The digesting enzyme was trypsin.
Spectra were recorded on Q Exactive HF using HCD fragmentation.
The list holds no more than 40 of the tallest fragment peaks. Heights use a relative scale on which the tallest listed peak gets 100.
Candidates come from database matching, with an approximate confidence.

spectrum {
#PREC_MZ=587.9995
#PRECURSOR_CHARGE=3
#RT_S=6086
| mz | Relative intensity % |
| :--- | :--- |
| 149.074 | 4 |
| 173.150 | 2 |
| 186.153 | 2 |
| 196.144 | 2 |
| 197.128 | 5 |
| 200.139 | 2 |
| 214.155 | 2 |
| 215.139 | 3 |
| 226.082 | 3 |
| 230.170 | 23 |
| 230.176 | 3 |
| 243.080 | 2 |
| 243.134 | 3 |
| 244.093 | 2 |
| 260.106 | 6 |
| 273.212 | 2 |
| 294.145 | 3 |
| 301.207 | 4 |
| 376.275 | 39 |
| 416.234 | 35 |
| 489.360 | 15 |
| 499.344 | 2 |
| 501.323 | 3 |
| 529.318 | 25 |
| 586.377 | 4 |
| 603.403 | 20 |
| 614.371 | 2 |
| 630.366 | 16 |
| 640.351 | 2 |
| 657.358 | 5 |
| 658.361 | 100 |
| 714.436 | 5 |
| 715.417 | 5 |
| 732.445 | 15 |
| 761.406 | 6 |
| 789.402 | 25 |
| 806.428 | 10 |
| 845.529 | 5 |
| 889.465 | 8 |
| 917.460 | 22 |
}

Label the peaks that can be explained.
376.28 y1, 489.36 y2, 603.40 y3, 732.45 y4, 845.53 y5, 301.21 b1, 416.23 b2, 529.32 b3, 658.36 b4, 789.40 b5, 917.46 b6, 586.38 y3-NH3, 714.44 y4-H2O, 715.42 y4-NH3, 640.35 b4-H2O, 273.21 a1, 501.32 a3, 630.37 a4, 761.41 a5, 889.47 a6, 215.14 int(LE-CO), 226.08 int(EN-H2O), 243.13 int(LE), 244.09 int(EN), 260.11 int(MQ), 230.17 whole tag

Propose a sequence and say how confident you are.
(tmt)-ADLEMQIENLK(tmt)
Match confidence: 99%
Could also be: nothing close

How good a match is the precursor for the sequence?
The mass error is +1.1 ppm, as the calculated m/z is 587.9989.

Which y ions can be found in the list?
y1, y2, y3, y4 and y5.

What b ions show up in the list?
b1, b2, b3, b4, b5 and b6.